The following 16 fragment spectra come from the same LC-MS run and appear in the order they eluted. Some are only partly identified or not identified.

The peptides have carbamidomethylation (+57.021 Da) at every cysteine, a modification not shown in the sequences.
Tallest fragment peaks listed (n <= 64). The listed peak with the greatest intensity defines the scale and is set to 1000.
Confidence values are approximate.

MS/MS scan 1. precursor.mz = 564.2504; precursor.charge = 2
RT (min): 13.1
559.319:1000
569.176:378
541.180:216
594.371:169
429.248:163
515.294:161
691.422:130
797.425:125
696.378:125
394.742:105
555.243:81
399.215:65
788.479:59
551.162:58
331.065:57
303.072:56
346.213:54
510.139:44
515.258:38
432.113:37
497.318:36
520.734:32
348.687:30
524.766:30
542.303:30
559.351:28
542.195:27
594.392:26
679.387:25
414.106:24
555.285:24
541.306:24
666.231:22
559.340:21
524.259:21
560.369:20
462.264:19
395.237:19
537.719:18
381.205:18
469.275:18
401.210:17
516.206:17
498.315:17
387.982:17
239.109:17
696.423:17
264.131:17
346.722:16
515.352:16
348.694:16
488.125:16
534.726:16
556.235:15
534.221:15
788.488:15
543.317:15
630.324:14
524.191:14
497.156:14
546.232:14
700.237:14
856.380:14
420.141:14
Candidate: SY[+79.9663]THPSSLR, confident, 99%
Peak assignments:
- 303.072: a2
- 331.065: b2
- 348.694: y6++
- 399.215: y7++
- 414.106: b3-H2O
- 432.113: b3
- 462.264: y4
- 515.258: precursor-H3PO4++
- 520.734: y8++
- 541.180: a4
- 541.306: y5-H2O
- 542.303: y5-NH3
- 551.162: b4-H2O
- 555.243: precursor-H2O++
- 559.319: y5
- 569.176: b4
- 666.231: b5
- 696.378: y6
- 797.425: y7

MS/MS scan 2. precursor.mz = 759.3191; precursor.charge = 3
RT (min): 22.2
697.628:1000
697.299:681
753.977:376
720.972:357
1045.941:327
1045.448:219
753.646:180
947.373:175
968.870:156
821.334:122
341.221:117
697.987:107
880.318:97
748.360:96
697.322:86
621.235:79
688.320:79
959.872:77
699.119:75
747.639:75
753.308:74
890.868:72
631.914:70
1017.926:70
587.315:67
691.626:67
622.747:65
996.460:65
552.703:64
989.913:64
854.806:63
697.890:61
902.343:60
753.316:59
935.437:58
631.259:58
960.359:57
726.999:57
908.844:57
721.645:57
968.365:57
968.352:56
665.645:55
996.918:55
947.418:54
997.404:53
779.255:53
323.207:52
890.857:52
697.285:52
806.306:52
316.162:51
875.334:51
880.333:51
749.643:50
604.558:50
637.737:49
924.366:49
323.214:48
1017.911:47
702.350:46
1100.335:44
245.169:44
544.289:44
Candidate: DAPVDHLGTEHCY[+79.9663]DSSAPPK, fairly confident, 85%
Peak assignments:
- 323.207: y3-H2O
- 341.221: y3
- 552.703: y9++
- 621.235: y10++
- 697.299: y18+++
- 697.628: y18+++ isotope
- 720.972: y19+++
- 748.360: b7
- 753.316: precursor-H2O+++
- 753.646: precursor-NH3+++
- 753.977: precursor-NH3+++ isotope
- 821.334: y14++
- 880.318: b15-H2O++
- 947.373: y16++
- 968.365: b17++
- 996.918: y17++
- 1045.448: y18++

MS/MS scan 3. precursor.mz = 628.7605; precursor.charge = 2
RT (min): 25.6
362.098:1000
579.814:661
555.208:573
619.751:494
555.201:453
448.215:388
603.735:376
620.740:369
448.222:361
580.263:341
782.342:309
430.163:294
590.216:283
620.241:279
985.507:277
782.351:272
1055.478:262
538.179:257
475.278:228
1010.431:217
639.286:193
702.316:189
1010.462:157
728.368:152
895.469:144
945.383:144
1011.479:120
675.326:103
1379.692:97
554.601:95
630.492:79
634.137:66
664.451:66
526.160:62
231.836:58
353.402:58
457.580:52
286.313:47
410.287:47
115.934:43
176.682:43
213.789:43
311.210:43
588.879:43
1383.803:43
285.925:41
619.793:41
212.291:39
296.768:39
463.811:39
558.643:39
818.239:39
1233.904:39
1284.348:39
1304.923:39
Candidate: MDDLNLHY[+79.9663]R, confident, 98%
Peak assignments:
- 362.098: b3
- 448.215: y6++
- 538.179: y3-NH3
- 555.208: y3
- 619.751: precursor-H2O++
- 620.241: precursor-NH3++
- 620.740: precursor-NH3++ isotope
- 702.316: b6
- 782.342: y5
- 1010.431: y7

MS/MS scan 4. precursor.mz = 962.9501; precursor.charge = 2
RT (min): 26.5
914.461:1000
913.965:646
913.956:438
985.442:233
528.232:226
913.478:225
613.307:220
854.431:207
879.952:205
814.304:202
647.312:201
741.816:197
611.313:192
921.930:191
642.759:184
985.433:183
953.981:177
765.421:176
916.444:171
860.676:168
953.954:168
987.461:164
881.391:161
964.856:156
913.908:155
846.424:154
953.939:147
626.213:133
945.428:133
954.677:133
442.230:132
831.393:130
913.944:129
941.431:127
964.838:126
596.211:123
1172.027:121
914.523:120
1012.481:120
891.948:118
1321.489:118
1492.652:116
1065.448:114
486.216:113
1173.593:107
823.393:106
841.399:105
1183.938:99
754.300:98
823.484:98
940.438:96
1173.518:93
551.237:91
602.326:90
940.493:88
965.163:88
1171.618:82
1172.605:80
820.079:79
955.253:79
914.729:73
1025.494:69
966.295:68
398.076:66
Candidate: S[+79.9663]TEEVKPIDENLGQTGK, leaning, 80%; else ST[+79.9663]EEVKPIDENLGQTGK, doubtful, 10%
Localization is not certain.
Peak assignments, assuming the first:
- 528.232: b5-H3PO4
- 626.213: b5
- 754.300: b6
- 846.424: y8
- 881.391: b16-NH3++
- 913.956: precursor-H3PO4++
- 953.939: precursor-H2O++
- 1171.618: y11
- 1492.652: b13

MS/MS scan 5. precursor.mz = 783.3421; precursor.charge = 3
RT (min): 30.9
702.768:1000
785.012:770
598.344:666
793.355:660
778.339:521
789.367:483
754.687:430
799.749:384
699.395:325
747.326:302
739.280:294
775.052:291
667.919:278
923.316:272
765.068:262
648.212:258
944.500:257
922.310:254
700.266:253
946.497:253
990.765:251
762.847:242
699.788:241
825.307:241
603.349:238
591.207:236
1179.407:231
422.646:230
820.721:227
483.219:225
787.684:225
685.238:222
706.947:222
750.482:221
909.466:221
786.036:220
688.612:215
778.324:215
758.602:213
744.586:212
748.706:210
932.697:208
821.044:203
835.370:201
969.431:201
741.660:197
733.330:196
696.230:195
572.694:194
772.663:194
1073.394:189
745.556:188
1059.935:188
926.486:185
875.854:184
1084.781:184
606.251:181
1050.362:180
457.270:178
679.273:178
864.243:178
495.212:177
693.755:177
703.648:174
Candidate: LLLEETSSAPQEQY[+79.9663]GECGEK, fairly confident, 90%
Peak assignments:
- 483.219: internal PQEQ
- 598.344: b5
- 679.273: y6
- 693.755: y11-H2O++
- 699.395: b6
- 702.768: y11++
- 825.307: y14++
- 922.310: y7
- 923.316: y7 isotope
- 926.486: b9-H2O
- 944.500: b9
- 1050.362: y8
- 1179.407: y9

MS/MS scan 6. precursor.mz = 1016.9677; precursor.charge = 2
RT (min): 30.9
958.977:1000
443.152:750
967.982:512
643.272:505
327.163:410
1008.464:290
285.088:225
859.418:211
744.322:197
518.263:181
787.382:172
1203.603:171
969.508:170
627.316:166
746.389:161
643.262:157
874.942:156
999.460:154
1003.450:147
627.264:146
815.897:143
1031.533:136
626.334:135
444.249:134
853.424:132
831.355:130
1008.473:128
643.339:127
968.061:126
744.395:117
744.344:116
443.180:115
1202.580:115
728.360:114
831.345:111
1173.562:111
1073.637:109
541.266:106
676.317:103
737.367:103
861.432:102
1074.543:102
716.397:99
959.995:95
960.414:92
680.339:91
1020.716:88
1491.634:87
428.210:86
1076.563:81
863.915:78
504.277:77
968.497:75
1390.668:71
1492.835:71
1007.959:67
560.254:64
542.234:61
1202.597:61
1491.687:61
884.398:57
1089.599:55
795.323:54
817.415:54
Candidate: KENVATTDTLESTTVGTS[+79.9663]V, fairly confident, 90%; else KENVATTDTLESTTVGT[+79.9663]SV, doubtful, 5%
Localization is not certain.
Peak assignments, assuming the first:
- 285.088: y2
- 443.152: y4
- 444.249: y5-H3PO4
- 643.272: y6
- 643.339: b6
- 716.397: a7
- 737.367: b14-H2O++
- 744.322: y7
- 744.395: b7
- 787.382: b15-NH3++
- 815.897: b16-NH3++
- 831.345: y8
- 859.418: b8
- 874.942: b17++
- 967.982: precursor-H3PO4++
- 1007.959: precursor-H2O++
- 1008.464: precursor-NH3++
- 1076.563: y11-H3PO4
- 1202.597: b11
- 1390.668: b13
- 1491.634: y14

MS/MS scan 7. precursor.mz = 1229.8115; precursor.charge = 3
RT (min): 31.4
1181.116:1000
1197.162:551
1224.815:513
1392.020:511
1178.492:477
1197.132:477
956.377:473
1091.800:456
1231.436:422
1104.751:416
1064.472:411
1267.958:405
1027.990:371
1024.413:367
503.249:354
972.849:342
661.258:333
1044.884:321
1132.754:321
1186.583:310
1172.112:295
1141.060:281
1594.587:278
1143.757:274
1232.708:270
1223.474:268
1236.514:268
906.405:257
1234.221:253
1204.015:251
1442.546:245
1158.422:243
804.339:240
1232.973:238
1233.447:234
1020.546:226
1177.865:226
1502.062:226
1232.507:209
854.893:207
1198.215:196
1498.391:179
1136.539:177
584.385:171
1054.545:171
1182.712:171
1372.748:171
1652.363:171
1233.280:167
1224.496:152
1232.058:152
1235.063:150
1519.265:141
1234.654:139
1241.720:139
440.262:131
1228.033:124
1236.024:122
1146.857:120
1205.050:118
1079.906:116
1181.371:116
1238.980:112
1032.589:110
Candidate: T[+79.9663]RDDGDEEGLLTHS[+79.9663]EEELEHSQDTDADDGALQ, doubtful, 25%; else T[+79.9663]RDDGDEEGLLT[+79.9663]HSEEELEHSQDTDADDGALQ, doubtful, 15%; else TRDDGDEEGLLT[+79.9663]HS[+79.9663]EEELEHSQDTDADDGALQ, doubtful, 15%
Localization is not certain.
Peak assignments, assuming the first:
- 503.249: y5
- 804.339: y8
- 972.849: b16++
- 1158.422: b19++
- 1197.162: precursor-H3PO4+++
- 1392.020: b23++
- 1442.546: b24++

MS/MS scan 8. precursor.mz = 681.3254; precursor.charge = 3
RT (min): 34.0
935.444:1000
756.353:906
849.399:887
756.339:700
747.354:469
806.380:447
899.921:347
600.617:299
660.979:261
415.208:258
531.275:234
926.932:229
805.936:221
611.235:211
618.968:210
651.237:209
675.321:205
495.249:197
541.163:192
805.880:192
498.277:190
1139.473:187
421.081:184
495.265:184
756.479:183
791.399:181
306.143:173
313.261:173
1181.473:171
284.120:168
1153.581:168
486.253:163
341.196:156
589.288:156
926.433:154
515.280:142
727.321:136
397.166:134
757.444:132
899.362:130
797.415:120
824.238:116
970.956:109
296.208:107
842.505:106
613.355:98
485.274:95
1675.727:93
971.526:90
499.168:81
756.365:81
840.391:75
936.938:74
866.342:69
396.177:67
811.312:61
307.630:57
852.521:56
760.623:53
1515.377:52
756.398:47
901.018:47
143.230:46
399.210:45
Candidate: TAATSVPAY[+79.9663]EPLDSLDRR, fairly confident, 90%
Peak assignments:
- 531.275: b6
- 675.321: precursor-H2O+++
- 756.353: y12++
- 805.880: y13++
- 840.391: y14-H2O++
- 849.399: y14++
- 899.921: y15++
- 926.433: y16-H2O++
- 926.932: y16-NH3++
- 935.444: y16++
- 970.956: y17++
- 971.526: y8

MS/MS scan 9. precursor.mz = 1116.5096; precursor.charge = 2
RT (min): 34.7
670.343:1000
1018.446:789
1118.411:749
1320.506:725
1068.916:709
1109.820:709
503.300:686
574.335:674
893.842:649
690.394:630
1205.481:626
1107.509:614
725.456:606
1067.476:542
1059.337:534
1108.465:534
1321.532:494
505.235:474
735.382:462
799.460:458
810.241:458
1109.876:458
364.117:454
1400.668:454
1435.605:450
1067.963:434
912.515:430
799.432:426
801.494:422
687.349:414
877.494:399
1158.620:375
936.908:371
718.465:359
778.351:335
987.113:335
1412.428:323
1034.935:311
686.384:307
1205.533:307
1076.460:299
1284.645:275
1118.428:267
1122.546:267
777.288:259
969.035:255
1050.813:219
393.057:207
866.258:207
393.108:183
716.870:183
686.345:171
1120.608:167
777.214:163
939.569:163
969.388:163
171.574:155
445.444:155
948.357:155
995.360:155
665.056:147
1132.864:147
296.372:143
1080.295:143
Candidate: TSQQLQLIDEQDSYIQS[+79.9663]R, tentative, 55%; else TSQQLQLIDEQDS[+79.9663]YIQSR, doubtful, 30%
Localization is not certain.
Peak assignments, assuming the first:
- 686.345: b6
- 735.382: y6-H3PO4
- 799.432: b7
- 912.515: b8
- 1107.509: precursor-H2O++
- 1205.481: y9
- 1284.645: b11
- 1320.506: y10

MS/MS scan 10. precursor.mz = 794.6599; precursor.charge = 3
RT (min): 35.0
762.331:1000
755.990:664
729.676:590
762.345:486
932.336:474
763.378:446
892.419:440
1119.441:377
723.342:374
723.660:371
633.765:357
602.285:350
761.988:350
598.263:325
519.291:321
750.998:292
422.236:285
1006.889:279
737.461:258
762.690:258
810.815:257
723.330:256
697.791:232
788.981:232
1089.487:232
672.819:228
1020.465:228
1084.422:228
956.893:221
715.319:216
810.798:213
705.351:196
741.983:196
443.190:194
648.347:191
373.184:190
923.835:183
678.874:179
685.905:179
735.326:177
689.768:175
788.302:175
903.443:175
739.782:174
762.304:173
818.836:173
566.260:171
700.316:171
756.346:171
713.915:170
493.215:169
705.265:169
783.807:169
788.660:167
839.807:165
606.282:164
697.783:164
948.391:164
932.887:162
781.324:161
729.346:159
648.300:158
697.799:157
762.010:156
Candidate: QDKPMDTS[+79.9663]VLS[+79.9663]EEGGEPFQK, fairly confident, 85%; else QDKPMDT[+79.9663]SVLS[+79.9663]EEGGEPFQK, doubtful, 15%
Localization is not certain.
Peak assignments, assuming the first:
- 373.184: y7-NH3++
- 422.236: y3
- 443.190: b8-H3PO4++
- 519.291: y4
- 598.263: b10++
- 648.347: y5
- 700.316: y12++
- 705.351: y6
- 715.319: b6
- 762.010: precursor-H3PO4+++
- 783.807: y13++
- 788.660: precursor-H2O+++
- 788.981: precursor-NH3+++
- 810.798: b13++
- 818.836: b15-H3PO4++
- 923.835: b16-NH3++
- 932.336: b16++
- 956.893: y17-H3PO4++
- 1020.465: y9
- 1089.487: y10-H3PO4

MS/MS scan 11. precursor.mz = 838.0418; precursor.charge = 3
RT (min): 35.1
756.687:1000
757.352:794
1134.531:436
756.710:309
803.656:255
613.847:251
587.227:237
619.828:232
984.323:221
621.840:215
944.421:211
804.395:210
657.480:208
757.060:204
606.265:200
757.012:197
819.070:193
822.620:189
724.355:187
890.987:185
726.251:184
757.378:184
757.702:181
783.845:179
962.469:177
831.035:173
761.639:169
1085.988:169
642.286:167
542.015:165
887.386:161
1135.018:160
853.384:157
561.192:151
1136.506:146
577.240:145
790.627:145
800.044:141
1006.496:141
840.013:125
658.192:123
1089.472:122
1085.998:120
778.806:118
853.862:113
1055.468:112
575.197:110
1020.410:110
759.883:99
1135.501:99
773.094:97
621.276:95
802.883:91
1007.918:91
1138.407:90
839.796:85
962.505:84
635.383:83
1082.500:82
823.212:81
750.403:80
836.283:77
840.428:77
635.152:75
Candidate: DEPCSSTSRPALEEDVIY[+79.9663]HVK, fairly confident, 90%
Peak assignments:
- 606.265: y9++
- 642.286: b12-H2O++
- 756.687: y19+++
- 887.386: b16++
- 962.469: y16++
- 1020.410: b9
- 1082.500: y8
- 1085.998: y18++
- 1134.531: y19++

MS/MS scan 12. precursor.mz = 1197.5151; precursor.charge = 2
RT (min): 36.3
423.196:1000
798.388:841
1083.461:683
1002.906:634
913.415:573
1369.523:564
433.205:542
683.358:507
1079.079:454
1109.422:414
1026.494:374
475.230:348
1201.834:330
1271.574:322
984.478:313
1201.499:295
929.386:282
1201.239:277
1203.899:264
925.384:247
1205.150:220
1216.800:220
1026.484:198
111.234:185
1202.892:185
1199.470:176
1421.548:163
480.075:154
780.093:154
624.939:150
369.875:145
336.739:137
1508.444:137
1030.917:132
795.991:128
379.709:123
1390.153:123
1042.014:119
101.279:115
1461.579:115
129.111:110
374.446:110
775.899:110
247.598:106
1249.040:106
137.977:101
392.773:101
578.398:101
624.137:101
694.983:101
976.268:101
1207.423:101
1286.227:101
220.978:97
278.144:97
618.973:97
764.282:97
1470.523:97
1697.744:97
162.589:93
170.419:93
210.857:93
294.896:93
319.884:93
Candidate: IDFVAHDDIPY[+79.9663]SSAGSDDVYK, doubtful, 25%; else IDFVAHDDIPYSSAGS[+79.9663]DDVYK, doubtful, 20%; else IDFVAHDDIPYSS[+79.9663]AGSDDVYK, doubtful, 15%; else IDFVAHDDIPYS[+79.9663]SAGSDDVYK, doubtful, 15%
Localization is not certain.
Peak assignments, assuming the first:
- 683.358: b6
- 798.388: b7
- 913.415: b8
- 1026.494: b9
- 1083.461: y19++

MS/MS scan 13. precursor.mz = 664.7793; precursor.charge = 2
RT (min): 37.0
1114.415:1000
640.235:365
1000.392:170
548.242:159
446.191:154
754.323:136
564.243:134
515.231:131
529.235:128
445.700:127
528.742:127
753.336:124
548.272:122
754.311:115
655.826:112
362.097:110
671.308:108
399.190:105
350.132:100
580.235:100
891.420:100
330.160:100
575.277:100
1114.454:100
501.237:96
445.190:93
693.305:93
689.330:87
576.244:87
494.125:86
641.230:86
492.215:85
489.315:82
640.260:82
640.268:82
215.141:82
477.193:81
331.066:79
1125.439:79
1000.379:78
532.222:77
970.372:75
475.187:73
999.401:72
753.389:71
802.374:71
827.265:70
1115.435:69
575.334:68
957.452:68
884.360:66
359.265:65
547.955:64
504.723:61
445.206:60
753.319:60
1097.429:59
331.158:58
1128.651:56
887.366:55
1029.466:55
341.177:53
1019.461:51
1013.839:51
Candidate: TLDDMISY[+79.9663]YK, leaning, 65%; else TLDDMISYY[+79.9663]K, doubtful, 30%
Localization is not certain.
Peak assignments, assuming the first:
- 215.141: b2
- 330.160: b3
- 445.190: b4
- 475.187: internal LDDM
- 576.244: b5
- 640.235: y4
- 671.308: b6-H2O
- 689.330: b6
- 753.319: y5
- 884.360: y6
- 999.401: y7
- 1114.415: y8

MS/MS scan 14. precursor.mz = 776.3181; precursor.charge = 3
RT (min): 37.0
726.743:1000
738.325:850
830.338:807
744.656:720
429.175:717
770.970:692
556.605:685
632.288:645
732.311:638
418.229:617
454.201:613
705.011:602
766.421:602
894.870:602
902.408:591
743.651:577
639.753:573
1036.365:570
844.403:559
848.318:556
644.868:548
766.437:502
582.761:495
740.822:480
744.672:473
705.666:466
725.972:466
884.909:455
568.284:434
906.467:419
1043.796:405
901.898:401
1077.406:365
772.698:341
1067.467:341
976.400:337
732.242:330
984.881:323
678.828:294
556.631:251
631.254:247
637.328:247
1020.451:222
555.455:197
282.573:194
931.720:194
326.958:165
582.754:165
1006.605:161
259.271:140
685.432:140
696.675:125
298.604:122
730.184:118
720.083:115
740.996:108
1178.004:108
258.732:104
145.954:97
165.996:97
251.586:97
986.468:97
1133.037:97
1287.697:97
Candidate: GTEAS[+79.9663]PPQNNSGSSS[+79.9663]PVFTFR, tentative, 60%; else GTEAS[+79.9663]PPQNNSGSS[+79.9663]SPVFTFR, doubtful, 10%; else GTEASPPQNNS[+79.9663]GSSS[+79.9663]PVFTFR, doubtful, 5%
Localization is not certain.
Peak assignments, assuming the first:
- 418.229: y7-H3PO4++
- 582.761: y10++
- 743.651: precursor-H3PO4+++
- 766.421: y6
- 848.318: b8
- 984.881: y17++
- 1020.451: y8

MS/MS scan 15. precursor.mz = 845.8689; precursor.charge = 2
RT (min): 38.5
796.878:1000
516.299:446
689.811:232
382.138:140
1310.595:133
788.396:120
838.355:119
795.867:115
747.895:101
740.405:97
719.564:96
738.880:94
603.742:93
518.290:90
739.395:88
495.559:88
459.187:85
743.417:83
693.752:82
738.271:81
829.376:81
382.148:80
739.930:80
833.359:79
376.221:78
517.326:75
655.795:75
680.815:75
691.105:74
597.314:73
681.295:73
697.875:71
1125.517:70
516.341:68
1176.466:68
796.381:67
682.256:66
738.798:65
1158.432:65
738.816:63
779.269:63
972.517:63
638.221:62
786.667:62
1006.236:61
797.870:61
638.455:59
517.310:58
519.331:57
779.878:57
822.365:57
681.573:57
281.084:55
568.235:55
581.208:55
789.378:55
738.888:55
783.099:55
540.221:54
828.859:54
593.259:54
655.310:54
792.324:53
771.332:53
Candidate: TIS[+79.9663]PSTS[+79.9663]NNIPLMR, tentative, 55%; else TIS[+79.9663]PST[+79.9663]SNNIPLMR, doubtful, 30%
Localization is not certain.
Peak assignments, assuming the first:
- 382.138: b3
- 516.299: y4
- 655.310: y11++
- 689.811: y12-H3PO4++
- 738.798: y12++
- 743.417: y6
- 796.878: precursor-H3PO4++
- 1125.517: y9
- 1158.432: b10-NH3

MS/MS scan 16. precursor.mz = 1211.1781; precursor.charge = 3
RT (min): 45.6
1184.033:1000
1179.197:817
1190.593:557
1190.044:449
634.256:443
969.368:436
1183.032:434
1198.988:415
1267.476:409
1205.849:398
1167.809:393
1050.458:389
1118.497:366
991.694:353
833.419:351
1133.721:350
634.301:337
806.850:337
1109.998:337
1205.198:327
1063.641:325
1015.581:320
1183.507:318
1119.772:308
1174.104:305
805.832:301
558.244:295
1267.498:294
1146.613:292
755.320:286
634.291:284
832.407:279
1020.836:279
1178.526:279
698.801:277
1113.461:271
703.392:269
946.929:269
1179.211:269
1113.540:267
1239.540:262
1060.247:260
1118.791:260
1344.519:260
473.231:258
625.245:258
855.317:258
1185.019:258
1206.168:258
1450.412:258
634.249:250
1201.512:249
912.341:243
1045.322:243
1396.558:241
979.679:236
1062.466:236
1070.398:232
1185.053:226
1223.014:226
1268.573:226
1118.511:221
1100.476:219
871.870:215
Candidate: LIPLDEECSMDETPYVETLEPGGSGGS[+79.9663]PDGAGGSK, tentative, 50%; else LIPLDEECSMDETPYVETLEPGGSGGSPDGAGGS[+79.9663]K, doubtful, 5%
Localization is not certain.
Peak assignments, assuming the first:
- 625.245: y15-H2O++
- 634.249: y15++
- 755.320: y17++
- 805.832: y18++
- 855.317: y9
- 912.341: y10
- 969.368: y11
- 1100.476: y23++
- 1178.526: precursor-H3PO4+++
- 1205.198: precursor-H2O+++
- 1267.498: y15
- 1396.558: y16

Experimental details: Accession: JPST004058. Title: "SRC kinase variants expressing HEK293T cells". Origin (species): Homo sapiens. HEK293T cells expressing GFP-fused SRC kinase domain variants were compared with GFP-only control cells. Phosphopeptides were enriched and analysed by phosphoproteomics to study the effects of the variants. Sample details: strain: HEK293T; material: cell lysate; extract: TiO2 phosphopeptide enrichment. Proteins were digested with trypsin.